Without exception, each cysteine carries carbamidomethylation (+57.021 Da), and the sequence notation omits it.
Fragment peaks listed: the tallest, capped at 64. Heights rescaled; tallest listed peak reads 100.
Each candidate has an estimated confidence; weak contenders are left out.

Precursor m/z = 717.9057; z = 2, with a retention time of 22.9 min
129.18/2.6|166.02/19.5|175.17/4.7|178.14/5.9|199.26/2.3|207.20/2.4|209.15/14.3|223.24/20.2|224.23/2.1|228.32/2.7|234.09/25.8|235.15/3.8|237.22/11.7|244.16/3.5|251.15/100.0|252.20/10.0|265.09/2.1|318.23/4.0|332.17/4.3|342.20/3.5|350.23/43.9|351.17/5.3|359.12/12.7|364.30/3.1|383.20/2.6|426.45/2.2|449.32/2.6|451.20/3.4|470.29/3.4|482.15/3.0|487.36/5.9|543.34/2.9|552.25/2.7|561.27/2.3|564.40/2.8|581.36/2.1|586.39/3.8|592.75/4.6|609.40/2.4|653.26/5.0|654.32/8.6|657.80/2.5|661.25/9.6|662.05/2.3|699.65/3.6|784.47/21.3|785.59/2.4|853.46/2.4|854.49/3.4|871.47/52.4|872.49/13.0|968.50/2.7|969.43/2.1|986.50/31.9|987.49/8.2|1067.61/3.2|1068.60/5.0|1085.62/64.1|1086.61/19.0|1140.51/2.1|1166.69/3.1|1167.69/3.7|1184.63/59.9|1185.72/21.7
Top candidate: LHVVDSPTVKPSR (very high, 99%)
Modified residues: none
Molecular formula: C63H107N19O19
Monoisotopic mass: 1433.7991 Da
Precursor error: -1.5 ppm
From protein: eEF1A lysine and N-terminal methyltransferase (METTL13, Q8N6R0)
Residues: 284-296
Protein's organism: Homo sapiens
Measured neutral mass: 1433.797 Da
Order not fixed by the main ion series: P7-T8, P11-S12
Peak identities: 251.15: b2 | 1085.62: y10 | 1184.63: y11 | 871.47: y8 | 350.23: b3 | 986.50: y9 | 234.09: b2-NH3 | 1185.72: y11 isotope | 784.47: y7 | 223.24: a2 | 1086.61: y10 isotope | 872.49: y8 isotope | 359.12: y3 | 661.25: y12 2+ | 987.49: y9 isotope | 487.36: y4 | 351.17: b3 isotope | 1068.60: y10-NH3 | 175.17: y1 | 332.17: b3-H2O | 586.39: y5 | 1167.69: y11-NH3 | 244.16: y2-H2O | 342.20: y3-NH3 | 854.49: y8-NH3 | 470.29: y4-NH3 | 1067.61: y10-H2O | 1166.69: y11-H2O | 543.34: y10 2+ | 564.40: b5 | 968.50: y9-H2O | 449.32: b4 | 785.59: y7 isotope | 853.46: y8-H2O

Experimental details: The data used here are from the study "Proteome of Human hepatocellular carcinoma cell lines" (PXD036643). Organism(s): Homo sapiens. Cells lysed in T-PER with sonication, FASP trypsin digestion, high-pH reversed-phase tip fractionation into six fractions; nanoLC C18 80-min gradient on Orbitrap Fusion Lumos, DDA with HCD and ion-trap MS2. Sample conditions: run type: fraction series; strain: HCCLM3; material: cultured cells; health: hepatocellular carcinoma; medium: DMEM with 10% fetal bovine serum; extract: whole-cell lysate tryptic peptides, high-pH reversed-phase fractionated; fraction: 4. enzyme=trypsin. Note that fragmentation was by HCD. MS2 resolution: low (0.5 m/z tolerance).